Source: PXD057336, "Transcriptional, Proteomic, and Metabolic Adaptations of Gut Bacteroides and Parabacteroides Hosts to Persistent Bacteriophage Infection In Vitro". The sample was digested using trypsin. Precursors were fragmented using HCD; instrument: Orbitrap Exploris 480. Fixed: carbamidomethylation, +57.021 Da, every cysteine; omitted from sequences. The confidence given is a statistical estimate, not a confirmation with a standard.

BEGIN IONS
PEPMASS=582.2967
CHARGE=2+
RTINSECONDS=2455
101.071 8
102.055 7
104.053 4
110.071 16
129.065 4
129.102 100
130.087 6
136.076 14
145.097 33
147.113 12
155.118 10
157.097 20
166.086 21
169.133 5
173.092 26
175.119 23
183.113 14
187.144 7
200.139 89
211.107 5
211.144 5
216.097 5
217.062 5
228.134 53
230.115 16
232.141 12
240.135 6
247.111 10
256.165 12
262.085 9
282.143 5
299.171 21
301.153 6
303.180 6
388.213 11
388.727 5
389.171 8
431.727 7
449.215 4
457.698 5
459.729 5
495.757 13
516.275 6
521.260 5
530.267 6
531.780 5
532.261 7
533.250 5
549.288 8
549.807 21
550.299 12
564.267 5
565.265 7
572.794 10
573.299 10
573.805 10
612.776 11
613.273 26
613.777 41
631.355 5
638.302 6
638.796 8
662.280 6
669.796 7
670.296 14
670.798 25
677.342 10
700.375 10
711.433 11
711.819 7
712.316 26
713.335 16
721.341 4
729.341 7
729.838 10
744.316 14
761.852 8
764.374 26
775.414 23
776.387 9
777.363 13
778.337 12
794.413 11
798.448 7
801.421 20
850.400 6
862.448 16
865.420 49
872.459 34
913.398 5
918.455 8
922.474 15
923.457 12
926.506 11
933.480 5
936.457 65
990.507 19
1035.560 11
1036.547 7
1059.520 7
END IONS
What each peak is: 101.071 [imm. Q], 104.053 [imm. M], 175.119 [y1], 200.139 [a2], 211.107 [b2-NH3], 228.134 [b2], 282.143 [b3-NH3], 299.171 [b3], 303.180 [y2], 459.729 [y8-H2O²⁺], 550.299 [precursor-CH4SO²⁺], 677.342 [y5], 700.375 [y6-CH4SO], 764.374 [y6], 801.421 [y7-CH4SO], 865.420 [y7], 872.459 [y8-CH4SO], 918.455 [y8-H2O], 936.457 [y8]
Ranking:
* NLATSQM[+15.9949]VQR | 99%
Modifications: oxidation on M7; Chemical formula: C46H82N16O17S; Precursor error: +2.1 ppm; Matched intensity: 32%; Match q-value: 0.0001; From protein: DNA-directed RNA polymerase subunit beta' (rpoC, A0A139L2T7); Location: 903-912; Taxon: Bacteroides intestinalis; Residues whose order the peaks leave open: N1-L2, Q6-V8